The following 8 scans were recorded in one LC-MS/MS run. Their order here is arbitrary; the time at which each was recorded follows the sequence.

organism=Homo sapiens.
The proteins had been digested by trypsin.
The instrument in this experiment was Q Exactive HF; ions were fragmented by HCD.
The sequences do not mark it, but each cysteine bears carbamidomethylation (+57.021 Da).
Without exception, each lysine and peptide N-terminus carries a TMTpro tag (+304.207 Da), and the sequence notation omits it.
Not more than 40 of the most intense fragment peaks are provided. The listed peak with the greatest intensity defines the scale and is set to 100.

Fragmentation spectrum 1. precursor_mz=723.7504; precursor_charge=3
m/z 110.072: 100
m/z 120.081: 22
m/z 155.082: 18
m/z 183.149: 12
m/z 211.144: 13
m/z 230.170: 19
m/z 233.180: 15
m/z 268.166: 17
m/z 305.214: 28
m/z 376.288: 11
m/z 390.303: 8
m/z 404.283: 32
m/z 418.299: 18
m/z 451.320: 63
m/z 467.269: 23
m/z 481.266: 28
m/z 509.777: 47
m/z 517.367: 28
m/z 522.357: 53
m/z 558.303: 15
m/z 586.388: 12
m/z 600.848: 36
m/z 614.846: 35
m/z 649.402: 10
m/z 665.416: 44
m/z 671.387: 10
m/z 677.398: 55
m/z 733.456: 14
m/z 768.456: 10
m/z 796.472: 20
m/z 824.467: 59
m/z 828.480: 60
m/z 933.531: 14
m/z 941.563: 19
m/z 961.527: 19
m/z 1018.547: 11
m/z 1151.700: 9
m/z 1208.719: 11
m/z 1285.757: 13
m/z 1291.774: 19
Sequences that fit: {"VLCFHGPLLYE(+14.02)AK": 0.90}
Matched peaks: y1+ +K 451.320 | y2+ +A 522.357 | y3+ +E(+14.02) 665.416 | y4+ +Y 828.480 | y5+ +L 941.563 | y7+ +PL 1151.700 | y8+ +G 1208.719 | b1+ +V 404.283 | b2+ +L 517.367 | b3+ +C 677.398 | b4+ +F 824.467 | b5+ +H 961.527 | b5++ 481.266 | b6+ +G 1018.547 | b6++ 509.777 | b7++ +P 558.303 | b8++ +L 614.846 | b9++ +L 671.387 | a1+ 376.288 | a3+ 649.402 | a4+ 796.472 | a5+ 933.531 | internal-GP 155.082 | internal-PL-CO 183.149 | internal-PL 211.144 | internal-GPL 268.166 | immonium H 110.072 | immonium F 120.081 | intact tag 305.214
tR = 47.3 min

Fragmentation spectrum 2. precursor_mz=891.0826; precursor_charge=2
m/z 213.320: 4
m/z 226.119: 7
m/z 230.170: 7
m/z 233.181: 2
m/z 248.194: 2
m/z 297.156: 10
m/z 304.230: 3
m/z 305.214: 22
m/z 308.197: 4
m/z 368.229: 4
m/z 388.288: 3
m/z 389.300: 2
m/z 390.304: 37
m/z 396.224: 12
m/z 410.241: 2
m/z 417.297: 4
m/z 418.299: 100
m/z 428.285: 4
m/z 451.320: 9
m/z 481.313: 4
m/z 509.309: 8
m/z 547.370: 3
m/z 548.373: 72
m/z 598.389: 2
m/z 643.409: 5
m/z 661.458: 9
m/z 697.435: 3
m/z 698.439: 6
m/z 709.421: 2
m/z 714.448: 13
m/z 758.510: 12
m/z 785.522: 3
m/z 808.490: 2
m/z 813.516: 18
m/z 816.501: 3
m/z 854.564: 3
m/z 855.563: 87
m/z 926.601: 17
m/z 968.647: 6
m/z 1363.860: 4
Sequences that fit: {"IPQAVLPPLPK": 0.99}
Matched peaks: y1+ +K 451.320 | y2+ +P 548.373 | y3+ +L 661.458 | y4+ +P 758.510 | y5+ +P 855.563 | y5++ 428.285 | y6+ +L 968.647 | y10+ 1363.860 | b1+ +I 418.299 | b3+ +PQ 643.409 | b4+ +A 714.448 | b5+ +V 813.516 | b6+ +L 926.601 | a1+ 390.304 | a5+ 785.522 | internal-PQ 226.119 | internal-PQA 297.156 | internal-LPP 308.197 | internal-PQAV 396.224 | internal-PQAVL 509.309 | intact tag 305.214
tR = 50.7 min

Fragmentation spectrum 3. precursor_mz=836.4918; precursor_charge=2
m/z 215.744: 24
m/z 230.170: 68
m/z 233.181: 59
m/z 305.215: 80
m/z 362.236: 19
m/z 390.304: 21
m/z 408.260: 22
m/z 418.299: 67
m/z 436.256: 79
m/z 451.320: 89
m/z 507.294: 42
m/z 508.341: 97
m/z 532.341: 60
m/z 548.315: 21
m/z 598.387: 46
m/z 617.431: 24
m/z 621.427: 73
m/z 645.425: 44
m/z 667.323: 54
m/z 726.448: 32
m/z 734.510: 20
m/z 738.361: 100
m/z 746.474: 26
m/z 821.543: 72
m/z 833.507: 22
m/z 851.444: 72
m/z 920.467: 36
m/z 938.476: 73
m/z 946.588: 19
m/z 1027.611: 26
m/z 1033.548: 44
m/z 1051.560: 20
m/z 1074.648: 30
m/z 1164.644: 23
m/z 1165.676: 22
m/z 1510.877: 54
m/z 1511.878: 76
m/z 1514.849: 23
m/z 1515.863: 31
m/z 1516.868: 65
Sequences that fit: {"MACAISILGK": 0.99}
Matched peaks: y1+ +K 451.320 | y2+ +G 508.341 | y3+ +L 621.427 | y4+ +I 734.510 | y5+ +S 821.543 | b1+ +M 436.256 | b2+ +A 507.294 | b3+ +C 667.323 | b4+ +A 738.361 | b5+ +I 851.444 | b6+ +S 938.476 | b7+ +I 1051.560 | b8+ +L 1164.644 | b6-H2O+ 920.467 | b7-H2O+ 1033.548 | a1+ 408.260 | intact tag 305.215
tR = 48.4 min

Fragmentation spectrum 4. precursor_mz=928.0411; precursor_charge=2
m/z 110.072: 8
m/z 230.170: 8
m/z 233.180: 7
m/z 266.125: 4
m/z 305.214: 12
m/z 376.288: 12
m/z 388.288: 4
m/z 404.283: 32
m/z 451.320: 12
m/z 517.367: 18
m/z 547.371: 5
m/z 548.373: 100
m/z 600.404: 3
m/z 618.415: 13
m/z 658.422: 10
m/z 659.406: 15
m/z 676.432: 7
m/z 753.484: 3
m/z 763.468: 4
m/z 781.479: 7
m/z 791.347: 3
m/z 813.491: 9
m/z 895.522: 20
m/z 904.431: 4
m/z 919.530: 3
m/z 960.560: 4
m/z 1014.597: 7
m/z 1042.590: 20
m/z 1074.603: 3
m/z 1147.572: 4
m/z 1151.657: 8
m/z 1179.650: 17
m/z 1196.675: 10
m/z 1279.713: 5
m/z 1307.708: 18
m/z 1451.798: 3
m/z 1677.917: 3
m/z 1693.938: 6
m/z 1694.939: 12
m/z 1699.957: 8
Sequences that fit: {"VLTYNFHQPK": 0.99}
Matched peaks: y1+ +K 451.320 | y2+ +P 548.373 | y3+ +Q 676.432 | y4+ +H 813.491 | y5+ +F 960.560 | y6+ +N 1074.603 | y9+ +LTY 1451.798 | b1+ +V 404.283 | b2+ +L 517.367 | b3+ +T 618.415 | b4+ +Y 781.479 | b5+ +N 895.522 | b6+ +F 1042.590 | b7+ +H 1179.650 | b8+ +Q 1307.708 | y3-H2O+ 658.422 | y3-NH3+ 659.406 | b3-H2O+ 600.404 | b4-H2O+ 763.468 | a1+ 376.288 | a4+ 753.484 | a6+ 1014.597 | a7+ 1151.657 | a8+ 1279.713 | p-NH3++ 919.530 | internal-HQ 266.125 | immonium H 110.072 | intact tag 305.214
tR = 33.8 min

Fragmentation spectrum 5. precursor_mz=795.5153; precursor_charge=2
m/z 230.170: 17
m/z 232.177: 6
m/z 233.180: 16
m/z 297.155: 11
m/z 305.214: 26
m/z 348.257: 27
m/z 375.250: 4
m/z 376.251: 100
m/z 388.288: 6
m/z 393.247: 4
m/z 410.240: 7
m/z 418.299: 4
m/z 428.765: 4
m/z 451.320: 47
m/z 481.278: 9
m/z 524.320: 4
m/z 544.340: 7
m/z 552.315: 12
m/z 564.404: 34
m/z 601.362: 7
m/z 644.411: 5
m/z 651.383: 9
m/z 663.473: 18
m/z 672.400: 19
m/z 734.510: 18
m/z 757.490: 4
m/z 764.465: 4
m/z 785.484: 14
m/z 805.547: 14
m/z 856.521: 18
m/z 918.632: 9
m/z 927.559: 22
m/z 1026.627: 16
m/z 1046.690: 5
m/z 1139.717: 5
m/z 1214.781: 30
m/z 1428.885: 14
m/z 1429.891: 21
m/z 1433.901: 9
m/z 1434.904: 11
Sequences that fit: {"APAGALAAVLK": 0.99}
Matched peaks: y1+ +K 451.320 | y2+ +L 564.404 | y3+ +V 663.473 | y4+ +A 734.510 | y5+ +A 805.547 | y6+ +L 918.632 | y8+ +GA 1046.690 | y10+ +PA 1214.781 | b1+ +A 376.251 | b3+ +PA 544.340 | b4+ +G 601.362 | b5+ +A 672.400 | b6+ +L 785.484 | b7+ +A 856.521 | b8+ +A 927.559 | b9+ +V 1026.627 | b10+ +L 1139.717 | a1+ 348.257 | a6+ 757.490 | internal-PAGA 297.155 | internal-PAGAL 410.240 | internal-PAGALA 481.278 | intact tag 305.214
tR = 47.2 min

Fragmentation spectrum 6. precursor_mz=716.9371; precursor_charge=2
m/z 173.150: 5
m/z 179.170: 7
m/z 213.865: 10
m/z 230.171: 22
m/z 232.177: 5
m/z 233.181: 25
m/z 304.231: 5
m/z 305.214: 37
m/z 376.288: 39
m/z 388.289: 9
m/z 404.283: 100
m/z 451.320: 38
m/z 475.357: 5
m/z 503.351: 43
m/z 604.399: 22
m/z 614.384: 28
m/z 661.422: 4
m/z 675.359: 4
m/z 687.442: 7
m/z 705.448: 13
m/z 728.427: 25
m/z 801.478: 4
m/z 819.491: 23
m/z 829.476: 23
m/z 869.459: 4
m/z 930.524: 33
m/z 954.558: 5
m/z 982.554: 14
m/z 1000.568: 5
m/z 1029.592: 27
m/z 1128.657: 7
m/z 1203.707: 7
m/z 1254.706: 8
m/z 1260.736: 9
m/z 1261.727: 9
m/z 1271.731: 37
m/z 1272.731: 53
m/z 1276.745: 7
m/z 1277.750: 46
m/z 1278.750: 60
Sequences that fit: {"VVTTNYK": 0.99}
Matched peaks: y1+ +K 451.320 | y2+ +Y 614.384 | y3+ +N 728.427 | y4+ +T 829.476 | y5+ +T 930.524 | y6+ +V 1029.592 | b1+ +V 404.283 | b2+ +V 503.351 | b3+ +T 604.399 | b4+ +T 705.448 | b5+ +N 819.491 | b6+ +Y 982.554 | b4-H2O+ 687.442 | b5-H2O+ 801.478 | a1+ 376.288 | a2+ 475.357 | a6+ 954.558 | intact tag 305.214
tR = 30.3 min

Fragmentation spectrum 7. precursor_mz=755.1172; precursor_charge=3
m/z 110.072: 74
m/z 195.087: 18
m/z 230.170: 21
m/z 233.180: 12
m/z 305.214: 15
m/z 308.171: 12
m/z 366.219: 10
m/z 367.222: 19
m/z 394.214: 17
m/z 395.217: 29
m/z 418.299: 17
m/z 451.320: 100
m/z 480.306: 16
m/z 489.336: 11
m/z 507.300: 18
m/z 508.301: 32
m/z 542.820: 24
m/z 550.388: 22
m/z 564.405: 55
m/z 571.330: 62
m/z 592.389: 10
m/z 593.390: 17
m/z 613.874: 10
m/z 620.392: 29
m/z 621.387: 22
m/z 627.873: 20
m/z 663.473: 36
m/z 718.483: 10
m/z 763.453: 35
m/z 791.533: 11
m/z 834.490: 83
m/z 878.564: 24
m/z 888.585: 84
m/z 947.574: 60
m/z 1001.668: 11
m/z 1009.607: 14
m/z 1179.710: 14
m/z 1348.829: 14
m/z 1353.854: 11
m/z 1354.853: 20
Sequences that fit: {"TTIE(+14.02)AIHGLMSQVIK": 0.90}
Matched peaks: y1+ +K 451.320 | y2+ +I 564.405 | y3+ +V 663.473 | y4+ +Q 791.533 | y5+ +S 878.564 | y6+ +M 1009.607 | y8+ +GL 1179.710 | b3+ +TTI 620.392 | b4+ +E(+14.02) 763.453 | b5+ +A 834.490 | b6+ +I 947.574 | b7++ +H 542.820 | b8++ +G 571.330 | b9++ +L 627.873 | internal-HG 195.087 | internal-IHG 308.171 | immonium H 110.072 | intact tag 305.214
tR = 49.2 min

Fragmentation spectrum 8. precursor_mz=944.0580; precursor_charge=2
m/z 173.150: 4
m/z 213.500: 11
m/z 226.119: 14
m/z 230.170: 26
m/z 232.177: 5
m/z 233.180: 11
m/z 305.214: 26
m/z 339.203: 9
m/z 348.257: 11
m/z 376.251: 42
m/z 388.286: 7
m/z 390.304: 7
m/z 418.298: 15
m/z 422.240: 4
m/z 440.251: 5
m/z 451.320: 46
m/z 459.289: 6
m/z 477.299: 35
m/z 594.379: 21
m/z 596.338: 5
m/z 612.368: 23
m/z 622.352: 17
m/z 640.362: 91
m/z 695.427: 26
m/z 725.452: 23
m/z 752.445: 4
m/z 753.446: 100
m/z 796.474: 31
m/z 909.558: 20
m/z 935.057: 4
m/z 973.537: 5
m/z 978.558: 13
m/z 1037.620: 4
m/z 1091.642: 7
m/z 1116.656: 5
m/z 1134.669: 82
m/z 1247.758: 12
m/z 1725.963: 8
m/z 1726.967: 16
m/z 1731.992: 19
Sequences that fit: {"ATYLPQLTTE(+14.02)K": 0.90}
Matched peaks: y1+ +K 451.320 | y2+ +E(+14.02) 594.379 | y3+ +T 695.427 | y4+ +T 796.474 | y5+ +L 909.558 | y6+ +Q 1037.620 | y7+ +P 1134.669 | y8+ +L 1247.758 | b1+ +A 376.251 | b2+ +T 477.299 | b3+ +Y 640.362 | b4+ +L 753.446 | b6+ +PQ 978.558 | b7+ +L 1091.642 | y7-H2O+ 1116.656 | b2-H2O+ 459.289 | b3-H2O+ 622.352 | a1+ 348.257 | a3+ 612.368 | a4+ 725.452 | p-H2O++ 935.057 | internal-PQ 226.119 | internal-LPQ 339.203 | internal-PQLT 440.251 | intact tag 305.214
tR = 44.6 min